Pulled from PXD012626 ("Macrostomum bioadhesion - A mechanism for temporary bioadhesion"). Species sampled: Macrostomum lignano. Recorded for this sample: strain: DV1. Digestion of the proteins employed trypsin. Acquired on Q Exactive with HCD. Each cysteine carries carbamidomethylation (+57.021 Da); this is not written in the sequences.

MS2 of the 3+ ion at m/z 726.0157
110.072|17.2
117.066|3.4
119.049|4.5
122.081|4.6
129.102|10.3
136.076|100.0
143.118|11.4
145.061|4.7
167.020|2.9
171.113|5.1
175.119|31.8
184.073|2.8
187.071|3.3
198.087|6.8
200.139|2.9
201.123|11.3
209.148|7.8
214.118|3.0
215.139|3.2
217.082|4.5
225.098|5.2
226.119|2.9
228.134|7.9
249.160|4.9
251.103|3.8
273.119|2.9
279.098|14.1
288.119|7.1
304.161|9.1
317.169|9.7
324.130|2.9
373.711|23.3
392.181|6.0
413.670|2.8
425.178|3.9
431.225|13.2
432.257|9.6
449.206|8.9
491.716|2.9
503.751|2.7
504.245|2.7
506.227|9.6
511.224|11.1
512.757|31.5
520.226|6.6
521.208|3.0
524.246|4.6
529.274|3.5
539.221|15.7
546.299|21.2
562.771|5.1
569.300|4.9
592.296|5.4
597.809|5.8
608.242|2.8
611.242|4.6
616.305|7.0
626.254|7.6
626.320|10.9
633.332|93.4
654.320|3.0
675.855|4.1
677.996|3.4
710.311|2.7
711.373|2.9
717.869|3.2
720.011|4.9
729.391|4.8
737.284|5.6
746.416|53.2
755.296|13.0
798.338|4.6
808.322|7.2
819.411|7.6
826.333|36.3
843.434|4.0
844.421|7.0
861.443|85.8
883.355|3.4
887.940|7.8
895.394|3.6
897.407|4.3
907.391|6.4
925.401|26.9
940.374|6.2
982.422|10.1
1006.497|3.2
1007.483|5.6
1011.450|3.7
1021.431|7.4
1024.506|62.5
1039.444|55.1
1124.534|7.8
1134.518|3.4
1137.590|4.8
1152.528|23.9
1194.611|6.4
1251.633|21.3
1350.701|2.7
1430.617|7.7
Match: GSAGEHSEAVGGLYDISNKER
Reliability: confident, 99%
Modified residues: none
Molecular formula: C90H142N28O35
Calculated mass: 2175.0192 Da
Labelled peaks: 136.076 -> immonium Y | 633.332 -> y5 | 861.443 -> y7 | 1024.506 -> y8 | 1039.444 -> b12 | 746.416 -> y6 | 826.333 -> b9 | 175.119 -> y1 | 512.757 -> y8^2+ | 925.401 -> b10 | 1152.528 -> b13 | 373.711 -> y6^2+ | 1251.633 -> y11 | 546.299 -> y4 | 110.072 -> immonium H | 539.221 -> b6 | 279.098 -> internal YD | 431.225 -> y7^2+ | 755.296 -> b8 | 143.118 -> internal AV-28 | 201.123 -> internal IS | 511.224 -> b12-18^2+ | 626.320 -> y11^2+ | 982.422 -> b11 | 317.169 -> y5^2+ | 432.257 -> y3 | 304.161 -> y2 | 449.206 -> internal GLYD | 228.134 -> internal AVG | 1124.534 -> a13 | 887.940 -> y16^2+ | 1430.617 -> b15 | 819.411 -> y15^2+ | 626.254 -> b7 | 1021.431 -> b12-18 | 808.322 -> b9-18 | 288.119 -> internal SEA | 616.305 -> y5-17 | 844.421 -> y7-17 | 198.087 -> b3-18 | 520.226 -> b12^2+ | 1194.611 -> y10 | 907.391 -> b10-18 | 392.181 -> internal LYD | 597.809 -> y10^2+ | 737.284 -> b8-18 | 1007.483 -> y8-17 | 225.098 -> internal HS | 171.113 -> internal AV | 569.300 -> y9^2+ | 720.011 -> precursor-18^3+ | 729.391 -> y6-17 | 1137.590 -> y9 | 145.061 -> b2 | 798.338 -> a9 | 217.082 -> internal SE | 897.407 -> a10 | 675.855 -> y12^2+ | 843.434 -> y7-18 | 425.178 -> internal HSEA | 251.103 -> internal YD-28 | 1011.450 -> a12 | 529.274 -> y4-17 | 117.066 -> a2 | 677.996 -> y19^3+ | 1134.518 -> b13-18 | 187.071 -> internal GE | 1006.497 -> y8-18 | 214.118 -> internal VGG | 521.208 -> b6-18 | 654.320 -> y18^3+ | 711.373 -> y13^2+ | 273.119 -> b4 | 324.130 -> internal GEH | 491.716 -> b11^2+ | 413.670 -> b9^2+ | 608.242 -> b7-18 | 503.751 -> y8-18^2+ | 504.245 -> y8-17^2+ | 1350.701 -> y12